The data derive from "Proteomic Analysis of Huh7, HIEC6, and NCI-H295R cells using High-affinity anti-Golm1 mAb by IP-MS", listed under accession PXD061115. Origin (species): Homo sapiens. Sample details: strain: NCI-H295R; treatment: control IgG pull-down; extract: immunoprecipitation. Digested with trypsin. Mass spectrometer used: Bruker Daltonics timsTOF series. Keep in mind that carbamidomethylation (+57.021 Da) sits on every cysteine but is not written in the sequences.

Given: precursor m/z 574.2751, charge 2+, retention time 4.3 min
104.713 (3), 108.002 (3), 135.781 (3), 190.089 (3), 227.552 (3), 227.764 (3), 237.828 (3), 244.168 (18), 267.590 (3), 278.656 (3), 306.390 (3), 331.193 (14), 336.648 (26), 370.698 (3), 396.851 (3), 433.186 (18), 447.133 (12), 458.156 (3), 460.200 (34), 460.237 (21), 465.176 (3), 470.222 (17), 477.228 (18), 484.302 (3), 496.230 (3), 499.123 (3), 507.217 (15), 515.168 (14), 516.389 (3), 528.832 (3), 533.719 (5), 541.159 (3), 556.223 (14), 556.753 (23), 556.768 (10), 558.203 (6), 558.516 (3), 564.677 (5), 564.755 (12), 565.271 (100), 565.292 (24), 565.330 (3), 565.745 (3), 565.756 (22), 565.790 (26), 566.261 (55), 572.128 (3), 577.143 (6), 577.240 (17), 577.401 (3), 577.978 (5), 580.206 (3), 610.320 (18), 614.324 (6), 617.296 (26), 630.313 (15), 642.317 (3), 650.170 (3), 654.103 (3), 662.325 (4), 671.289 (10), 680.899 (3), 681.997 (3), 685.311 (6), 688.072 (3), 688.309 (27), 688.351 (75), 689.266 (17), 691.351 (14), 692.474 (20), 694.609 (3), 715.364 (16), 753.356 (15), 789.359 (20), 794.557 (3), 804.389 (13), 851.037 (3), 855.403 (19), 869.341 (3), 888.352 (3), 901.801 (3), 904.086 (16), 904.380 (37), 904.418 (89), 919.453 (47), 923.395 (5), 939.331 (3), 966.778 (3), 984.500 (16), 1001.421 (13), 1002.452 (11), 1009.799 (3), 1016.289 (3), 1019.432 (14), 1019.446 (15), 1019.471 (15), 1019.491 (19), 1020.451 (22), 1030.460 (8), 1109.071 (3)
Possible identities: {"KDTDDIESPK": "confident"}
Mods: none
Elemental formula: C47H78N12O21
Theoretical neutral mass: 1146.5404 Da
Matched intensity: 36%
Organism: Homo sapiens
Fragment assignments: 331.193 (y3), 447.133 (internal DTDD), 460.200 (b4), 460.237 (y4), 558.203 (b5-NH3), 565.271 (p-H2O(2+)), 565.756 (p-NH3(2+)), 671.289 (b6-NH3), 688.309 (b6), 688.351 (y6), 904.380 (b8), 904.418 (y8), 1019.446 (y9)